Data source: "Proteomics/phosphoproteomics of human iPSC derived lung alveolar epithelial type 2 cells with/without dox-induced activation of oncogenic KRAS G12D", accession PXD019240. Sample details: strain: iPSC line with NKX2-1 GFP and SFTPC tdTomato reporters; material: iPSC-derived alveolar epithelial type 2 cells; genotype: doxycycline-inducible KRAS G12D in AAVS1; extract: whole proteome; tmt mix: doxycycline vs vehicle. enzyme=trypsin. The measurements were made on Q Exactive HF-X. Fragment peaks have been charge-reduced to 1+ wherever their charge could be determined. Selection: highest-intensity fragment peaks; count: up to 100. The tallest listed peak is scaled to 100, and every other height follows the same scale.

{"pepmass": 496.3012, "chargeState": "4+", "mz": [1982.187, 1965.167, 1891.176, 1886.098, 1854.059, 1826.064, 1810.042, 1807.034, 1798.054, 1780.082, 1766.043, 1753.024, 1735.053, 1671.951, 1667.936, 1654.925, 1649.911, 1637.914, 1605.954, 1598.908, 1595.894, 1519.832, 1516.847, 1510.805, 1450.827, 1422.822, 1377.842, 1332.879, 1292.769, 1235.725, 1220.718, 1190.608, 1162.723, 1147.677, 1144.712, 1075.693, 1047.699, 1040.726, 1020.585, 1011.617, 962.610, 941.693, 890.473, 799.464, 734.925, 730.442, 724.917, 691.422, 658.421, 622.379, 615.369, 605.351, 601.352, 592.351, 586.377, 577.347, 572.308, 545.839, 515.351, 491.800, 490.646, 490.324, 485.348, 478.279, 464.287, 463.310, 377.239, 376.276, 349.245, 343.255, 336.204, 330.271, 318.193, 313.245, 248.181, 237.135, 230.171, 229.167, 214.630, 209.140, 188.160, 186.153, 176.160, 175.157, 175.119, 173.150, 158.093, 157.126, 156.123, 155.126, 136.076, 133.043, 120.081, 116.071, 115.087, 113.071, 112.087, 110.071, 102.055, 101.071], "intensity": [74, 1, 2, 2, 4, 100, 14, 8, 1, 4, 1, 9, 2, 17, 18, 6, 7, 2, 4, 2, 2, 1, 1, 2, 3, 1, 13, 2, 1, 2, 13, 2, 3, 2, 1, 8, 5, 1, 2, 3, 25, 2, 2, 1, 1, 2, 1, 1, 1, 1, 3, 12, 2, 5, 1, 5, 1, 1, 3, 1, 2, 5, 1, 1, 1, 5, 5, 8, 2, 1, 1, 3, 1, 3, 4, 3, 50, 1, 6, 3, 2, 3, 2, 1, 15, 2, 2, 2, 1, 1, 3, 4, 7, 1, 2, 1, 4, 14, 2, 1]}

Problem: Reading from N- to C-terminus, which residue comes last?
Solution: Residue: arginine (R).

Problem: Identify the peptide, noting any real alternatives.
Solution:
1) [TMT6plex]-FLDK[TMT6plex]LC[Carbamidomethyl]SQK[TMT6plex]R, 99%

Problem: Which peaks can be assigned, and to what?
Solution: 101.071: Imm-Q; 112.087: Imm-R-NH3; 120.081: Imm-F; 133.043: Imm-C(cam); 158.093: y1-NH3; 175.119: y1; 230.171: intact tag; 349.245: a1; 377.239: b1; 490.324: b2; 491.800: precursor-H2O⁴⁺; 515.351: y2-NH3; 605.351: b3; 730.442: y4-NH3; 890.473: y5-NH3; 962.610: b4; 1020.585: y6; 1047.699: a5; 1075.693: b5; 1235.725: b6; 1377.842: y7; 1422.822: a8; 1450.827: b8; 1605.954: y9; 1982.187: precursor

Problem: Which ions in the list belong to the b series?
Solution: b1, b2, b3, b4, b5, b6 and b8.

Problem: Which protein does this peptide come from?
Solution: Zinc finger and BTB domain-containing protein 14 (ZBTB14, O43829), residues 119 to 128.

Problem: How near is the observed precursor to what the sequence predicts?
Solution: +0.3 ppm, based on a calculated m/z of 496.3011.

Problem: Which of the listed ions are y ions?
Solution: y1, y6, y7 and y9.